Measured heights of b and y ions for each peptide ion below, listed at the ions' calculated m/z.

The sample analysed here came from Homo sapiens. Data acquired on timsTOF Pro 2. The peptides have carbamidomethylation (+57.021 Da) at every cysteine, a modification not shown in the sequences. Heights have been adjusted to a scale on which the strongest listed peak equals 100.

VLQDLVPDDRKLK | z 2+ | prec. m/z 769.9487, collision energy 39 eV
260.20 52 y2
341.22 64 b3
456.25 66 b4
544.39 17 y4
569.33 62 b5
659.42 82 y5
668.40 31 b6
765.45 24 b7
774.45 31 y6
871.50 100 y7
970.57 62 y8
1083.65 24 y9
1151.61 48 b10
1198.68 30 y10

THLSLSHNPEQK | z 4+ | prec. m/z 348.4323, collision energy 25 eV
239.11 94 b2
275.17 88 y2
352.20 96 b3
439.23 100 b4
445.73 91 b8++
501.27 49 y4
615.31 75 y5
639.35 57 b6

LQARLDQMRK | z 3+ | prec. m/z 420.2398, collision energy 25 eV
434.25 40 y3
509.28 100 y8++
556.80 49 b9++
562.31 36 y4
573.31 53 y9++
677.34 93 y5
697.40 47 b6
790.42 30 y6
825.46 41 b7

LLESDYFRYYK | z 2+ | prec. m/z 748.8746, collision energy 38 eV
227.18 78 b2
310.18 73 y2
356.22 75 b3
443.25 39 b4
473.24 61 y3
558.28 35 b5
629.34 54 y4
776.41 49 y5
939.47 82 y6
1024.51 63 b8
1054.50 51 y7
1141.53 100 y8
1270.57 73 y9
1350.64 37 b10

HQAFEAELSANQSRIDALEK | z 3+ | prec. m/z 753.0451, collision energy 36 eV
266.12 45 b2
276.16 23 y2
337.16 25 b3
389.24 5 y3
460.28 29 y4
463.72 16 b8++
466.26 34 y8++
484.23 23 b4
530.29 22 y9++
575.30 30 y5
587.31 23 y10++
613.27 25 b5
622.83 21 y11++
666.35 44 y12++
684.31 24 b6
688.39 7 y6
722.89 29 y13++
787.41 19 y14++
813.35 21 b7
822.93 27 y15++
841.92 24 b15++
887.45 30 y16++
899.43 7 b16++
926.44 20 b8
931.52 20 y8
934.95 32 b17++
960.99 40 y17++
991.49 42 b18++
996.51 100 y18++
1013.47 11 b9
1056.01 25 b19++
1059.58 20 y9
1060.53 61 y19++
1084.51 16 b10
1173.62 21 y10
1198.55 12 b11
1244.66 8 y11
1331.69 13 y12
1444.78 2 y13
1573.82 18 y14

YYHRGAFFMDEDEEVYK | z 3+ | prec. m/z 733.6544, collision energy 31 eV
327.13 79 b2
374.68 100 b6++
409.24 48 y3
448.21 67 b7++
456.20 81 y7++
464.19 12 b3
513.72 57 y8++
521.75 65 b8++
538.29 57 y4
579.24 67 y9++
587.27 92 b9++
644.78 98 b10++
667.33 41 y5
709.30 65 b11++
748.35 78 b6
766.82 88 b12++
782.36 32 y6
831.34 47 b13++
895.42 44 b7
895.86 87 b14++
911.40 33 y7
936.91 19 y15++
945.39 67 b15++
1026.43 89 y8
1042.49 24 b8
1157.47 58 y9
1173.53 55 b9
1304.54 28 y10

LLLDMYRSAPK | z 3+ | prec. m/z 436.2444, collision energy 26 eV
227.18 45 b2
315.20 53 y3
426.72 53 y7++
484.24 88 y8++
540.78 77 y9++
597.32 86 y10++
721.40 54 y6
852.44 45 y7
967.47 100 y8
1080.55 33 y9